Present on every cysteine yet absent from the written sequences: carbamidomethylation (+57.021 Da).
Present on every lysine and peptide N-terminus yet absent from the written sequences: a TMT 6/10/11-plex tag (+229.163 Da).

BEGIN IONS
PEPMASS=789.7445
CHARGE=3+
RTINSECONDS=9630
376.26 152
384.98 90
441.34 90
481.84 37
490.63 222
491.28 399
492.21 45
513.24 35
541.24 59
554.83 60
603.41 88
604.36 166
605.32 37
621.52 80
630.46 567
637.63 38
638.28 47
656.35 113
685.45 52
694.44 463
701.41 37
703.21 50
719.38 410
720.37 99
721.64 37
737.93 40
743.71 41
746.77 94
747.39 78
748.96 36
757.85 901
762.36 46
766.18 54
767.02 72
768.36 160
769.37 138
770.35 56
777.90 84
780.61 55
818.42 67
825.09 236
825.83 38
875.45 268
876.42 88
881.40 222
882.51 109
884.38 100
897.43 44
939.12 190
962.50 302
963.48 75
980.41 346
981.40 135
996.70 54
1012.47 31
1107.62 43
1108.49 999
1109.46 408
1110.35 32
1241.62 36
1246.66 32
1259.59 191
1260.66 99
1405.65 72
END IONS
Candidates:
1. DM(ox)M(ox)ELVQPSISGVDLDK [high]
Modifications: oxidation on M2 and oxidation on M3
Elemental formula: C95[13C]8H173N21[15N]2O35S2
Bond coverage: 14 of 16
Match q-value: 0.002
Protein: Secretagogin (Scgn, Q91WD9)
Location: 228-244
What each peak is:
376.26,y1
491.28,y2
604.36,y3
719.38,y4
818.42,y5
875.45,y6
962.50,y7
481.84,y7²⁺
1259.59,y10
630.46,y10²⁺
694.44,y11²⁺
1012.47,y16²⁺
492.21,b2
768.36,b4
881.40,b5
441.34,b5²⁺
980.41,b6
1108.49,b7
603.41,b8²⁺
1405.65,b10
746.77,b11²⁺
825.09,b13²⁺
939.12,b15²⁺
996.70,b16²⁺
701.41,y4-H2O
1241.62,y10-H2O
685.45,y11-H2O²⁺
737.93,b11-H2O²⁺
605.32,y3 iso1
720.37,y4 iso1
876.42,y6 iso1
963.48,y7 iso1
981.40,b6 iso1
1109.46,b7 iso1
1260.66,y10 iso1

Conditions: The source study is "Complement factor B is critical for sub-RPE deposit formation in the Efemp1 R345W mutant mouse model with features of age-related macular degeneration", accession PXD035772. Sampled organism(s): Mus musculus. For digestion, trypsin was used. Note that the data were acquired on Orbitrap Fusion Lumos with CID fragmentation. Expect fragment mass errors of up to 0.5 m/z.